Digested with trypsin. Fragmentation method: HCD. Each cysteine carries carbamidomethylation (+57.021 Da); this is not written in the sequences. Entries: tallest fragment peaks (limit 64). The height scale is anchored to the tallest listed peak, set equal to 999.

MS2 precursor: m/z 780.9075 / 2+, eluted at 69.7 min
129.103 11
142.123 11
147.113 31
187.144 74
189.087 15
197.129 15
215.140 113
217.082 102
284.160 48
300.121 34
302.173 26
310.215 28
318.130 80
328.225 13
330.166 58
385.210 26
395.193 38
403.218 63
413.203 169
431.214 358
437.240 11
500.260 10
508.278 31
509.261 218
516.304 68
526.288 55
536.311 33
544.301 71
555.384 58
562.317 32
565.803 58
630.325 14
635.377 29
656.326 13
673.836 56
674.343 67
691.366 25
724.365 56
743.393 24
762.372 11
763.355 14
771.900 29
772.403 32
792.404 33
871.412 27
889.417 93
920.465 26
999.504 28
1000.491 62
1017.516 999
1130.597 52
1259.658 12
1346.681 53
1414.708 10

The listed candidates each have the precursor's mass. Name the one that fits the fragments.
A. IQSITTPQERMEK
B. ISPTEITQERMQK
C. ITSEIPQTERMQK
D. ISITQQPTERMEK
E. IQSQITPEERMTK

The answer is C, ITSEIPQTERMQK. Matched ions (b and y): 3 for A, 7 for B, 20 for C, 3 for D and 3 for E.

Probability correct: 99%
Annotation: 147.113: y1+, 562.317: y4+, 691.366: y5+, 792.404: y6+, 920.465: y7+, 1017.516: y8+, 509.261: y8++, 1130.597: y9+, 565.803: y9++, 1259.658: y10+, 630.325: y10++, 1346.681: y11+, 673.836: y11++, 724.365: y12++, 215.140: b2+, 302.173: b3+, 431.214: b4+, 544.301: b5+, 999.504: b9+, 1414.708: b12+, 129.103: y1-H2O+, 1000.491: y8-NH3+, 500.260: y8-H2O++, 197.129: b2-H2O+, 284.160: b3-H2O+, 413.203: b4-H2O+, 526.288: b5-H2O+, 187.144: a2+, 403.218: a4+, 516.304: a5+, 771.900: precursor-H2O++, 772.403: precursor-NH3++, 189.087: internal-TS, 217.082: internal-SE, 300.121: internal-TSE-H2O, 318.130: internal-TSE, 330.166: internal-SEI, 674.343: y11++ 13C